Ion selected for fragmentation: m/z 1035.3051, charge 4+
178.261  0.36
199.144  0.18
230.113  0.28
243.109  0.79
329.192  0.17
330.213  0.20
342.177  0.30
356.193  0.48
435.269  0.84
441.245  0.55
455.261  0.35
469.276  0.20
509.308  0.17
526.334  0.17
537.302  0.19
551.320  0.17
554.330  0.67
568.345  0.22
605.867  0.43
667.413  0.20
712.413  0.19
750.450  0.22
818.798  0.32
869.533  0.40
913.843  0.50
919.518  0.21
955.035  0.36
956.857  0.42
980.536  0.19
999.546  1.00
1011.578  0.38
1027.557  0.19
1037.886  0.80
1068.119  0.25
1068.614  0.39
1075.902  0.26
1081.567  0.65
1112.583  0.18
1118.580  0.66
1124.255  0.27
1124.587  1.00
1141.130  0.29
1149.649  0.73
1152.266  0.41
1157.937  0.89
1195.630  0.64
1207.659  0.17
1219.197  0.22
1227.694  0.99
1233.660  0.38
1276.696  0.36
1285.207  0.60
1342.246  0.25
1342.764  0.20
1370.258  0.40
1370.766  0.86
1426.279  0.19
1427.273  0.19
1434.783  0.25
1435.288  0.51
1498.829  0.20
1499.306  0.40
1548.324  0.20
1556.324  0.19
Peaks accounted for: 199.144 b2, 230.113 internal TQ, 243.109 internal NQ, 329.192 y3, 342.177 internal VNQ, 356.193 internal NQL, 435.269 y8++, 441.245 b4, 455.261 internal VNQL, 469.276 internal NQLL, 526.334 a5, 537.302 b5-NH3, 554.330 b5, 605.867 y11++, 667.413 b6, 712.413 y20+++, 750.450 b7-H2O, 818.798 y23+++, 869.533 y8, 913.843 y26+++, 919.518 y17++, 955.035 y18++, 956.857 y27+++, 980.536 y28+++, 999.546 y29+++, 1011.578 y19++, 1027.557 b9, 1037.886 y30+++, 1068.119 y20++, 1068.614 y20++ iso1, 1081.567 y31+++, 1124.255 y32+++, 1124.587 b10-H2O, 1141.130 y21-NH3++, 1149.649 y21++, 1157.937 y33+++, 1195.630 y34+++, 1227.694 y23++, 1276.696 y24-NH3++, 1285.207 y24++, 1370.258 y26++, 1370.766 y26++ iso1, 1426.279 y27-NH3++, 1434.783 y27++, 1435.288 y27++ iso1, 1556.324 y30++
Assignment: VVNQLLTQMDGAEGLDGVYILAATSRPDLIDSALLRPGR
How sure: almost certain
Modifications: none | Theoretical neutral mass: 4137.1892 Da | Explained intensity: 81% | Protein match: Peroxisomal ATPase PEX1 (PEX1, P24004) | Protein's organism: Saccharomyces cerevisiae

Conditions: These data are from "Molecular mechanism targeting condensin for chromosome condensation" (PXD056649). The sample under study is from Saccharomyces cerevisiae. Crosslinking mass spectrometry of recombinant budding yeast proteins to map how the shugoshin Sgo1 binds the condensin subunit Ycg1. Full-length Sgo1 with the condensin holo-complex, and an Sgo1 fragment (350-590) with a Ycg1-Brn1 subcomplex, were crosslinked with BS3 or EDC and the crosslinked bands were digested and analysed. The sample: material: recombinant full-length Sgo1 with condensin holo-complex; treatment: BS3 crosslinking; extract: gel band, GluC then trypsin digest. Protein digestion was performed with trypsin. Data acquired on Orbitrap Fusion Lumos.